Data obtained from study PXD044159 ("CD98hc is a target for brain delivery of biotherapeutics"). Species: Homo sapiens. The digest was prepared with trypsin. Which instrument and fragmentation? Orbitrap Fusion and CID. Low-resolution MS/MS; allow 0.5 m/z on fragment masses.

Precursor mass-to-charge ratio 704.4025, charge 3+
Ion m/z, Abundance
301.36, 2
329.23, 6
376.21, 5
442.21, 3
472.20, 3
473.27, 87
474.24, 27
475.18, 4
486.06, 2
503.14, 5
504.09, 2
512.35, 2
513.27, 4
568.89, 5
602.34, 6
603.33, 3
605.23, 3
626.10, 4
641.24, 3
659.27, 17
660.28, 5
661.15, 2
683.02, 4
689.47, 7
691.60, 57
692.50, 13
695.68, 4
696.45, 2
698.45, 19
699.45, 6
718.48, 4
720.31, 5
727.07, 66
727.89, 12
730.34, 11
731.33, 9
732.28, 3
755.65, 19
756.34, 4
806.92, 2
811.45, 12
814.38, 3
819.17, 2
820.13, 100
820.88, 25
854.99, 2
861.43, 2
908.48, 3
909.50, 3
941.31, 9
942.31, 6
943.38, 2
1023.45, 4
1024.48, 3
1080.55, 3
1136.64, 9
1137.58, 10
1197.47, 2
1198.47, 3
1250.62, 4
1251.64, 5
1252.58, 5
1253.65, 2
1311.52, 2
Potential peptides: {"(tmt)-VIAGQPLDINMAGEPK(tmt)": "very high, 99%"}
Modifications: a TMT 6/10/11-plex tag on the N-terminus and a TMT 6/10/11-plex tag on K16
Backbone bonds with an ion: 13 of 15
Protein match: RNA-binding Raly-like protein (RALYL, Q86SE5)
Protein's organism: Homo sapiens
Measured neutral mass: 2110.186 Da
Peak assignments: b1 at 329.23, y1 at 376.21, b2 at 442.21, y2 at 473.27, y2 M+1 at 474.24, b8^2 at 512.35, b3 at 513.27, b9^2 at 568.89, y4 at 659.27, y4 M+1 at 660.28, b11^2 at 691.60, b5 at 698.45, b5 M+1 at 699.45, b12^2 at 727.07, y5 at 730.34, b13^2 at 755.65, b14^2 at 820.13, y6 at 861.43, b7 at 908.48, b8 at 1023.45, b8 M+1 at 1024.48, b9 at 1136.64, b10 at 1250.62